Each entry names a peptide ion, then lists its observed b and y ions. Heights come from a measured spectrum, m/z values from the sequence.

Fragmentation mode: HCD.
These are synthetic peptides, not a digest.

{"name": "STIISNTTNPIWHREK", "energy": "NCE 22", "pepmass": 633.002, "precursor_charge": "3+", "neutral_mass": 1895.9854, "ms2": {"189.087": [1644, "b2+"],"285.161": [685, "y4++"],"302.171": [1918, "b3+"],"415.255": [1096, "b4+"],"502.287": [274, "b5+"],"590.815": [411, "y9++"],"641.339": [685, "y10++"],"698.360": [1506, "y11++"],"733.375": [822, "b13++"],"741.876": [10000, "y12++"],"798.418": [9316, "y13++"],"854.960": [4246, "y14++"]}}

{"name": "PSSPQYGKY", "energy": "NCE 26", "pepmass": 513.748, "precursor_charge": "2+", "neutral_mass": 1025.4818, "ms2": {"182.081": [4299, "y1+"],"185.092": [4299, "b2+"],"272.124": [3401, "b3+"],"310.176": [1100, "y2+"],"367.198": [2500, "y3+"],"378.190": [1000, "y6++"],"421.706": [1000, "y7++"],"423.211": [1100, "b8++"],"497.235": [3401, "b5+"],"530.261": [2800, "y4+"],"658.320": [500, "y5+"],"660.299": [2800, "b6+"],"717.320": [2500, "b7+"],"755.372": [10000, "y6+"],"842.404": [7700, "y7+"],"845.415": [3701, "b8+"],"929.436": [8901, "y8+"]}}

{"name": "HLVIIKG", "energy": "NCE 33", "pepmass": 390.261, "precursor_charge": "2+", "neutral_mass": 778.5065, "ms2": {"204.134": [5098, "y2+"],"251.150": [10000, "b2+"],"317.218": [1200, "y3+"],"350.219": [8501, "b3+"],"430.302": [300, "y4+"],"463.303": [8101, "b4+"],"529.371": [500, "y5+"],"576.387": [1000, "b5+"],"642.455": [300, "y6+"]}}

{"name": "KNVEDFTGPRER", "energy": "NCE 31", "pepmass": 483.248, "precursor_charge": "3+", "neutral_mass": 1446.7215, "ms2": {"175.119": [600, "y1+"],"243.145": [300, "b2+"],"342.214": [200, "b3+"],"358.196": [200, "y6++"],"431.730": [3201, "y7++"],"489.244": [1200, "y8++"],"553.765": [2500, "y9++"],"586.283": [400, "b5+"],"603.299": [4399, "y10++"],"660.321": [10000, "y11++"],"733.352": [100, "b6+"]}}

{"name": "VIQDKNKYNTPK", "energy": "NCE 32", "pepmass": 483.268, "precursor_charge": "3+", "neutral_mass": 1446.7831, "ms2": {"147.113": [4365, "y1+"],"213.160": [1549, "b2+"],"244.166": [10000, "y2+"],"345.213": [1409, "y3+"],"459.256": [1549, "y4+"],"496.780": [2253, "y8++"],"554.293": [3098, "y9++"],"618.323": [5068, "y10++"],"622.320": [2957, "y5+"],"674.865": [6338, "y11++"],"750.414": [1267, "y6+"],"864.457": [2957, "y7+"],"992.552": [1127, "y8+"],"1107.579": [986, "y9+"]}}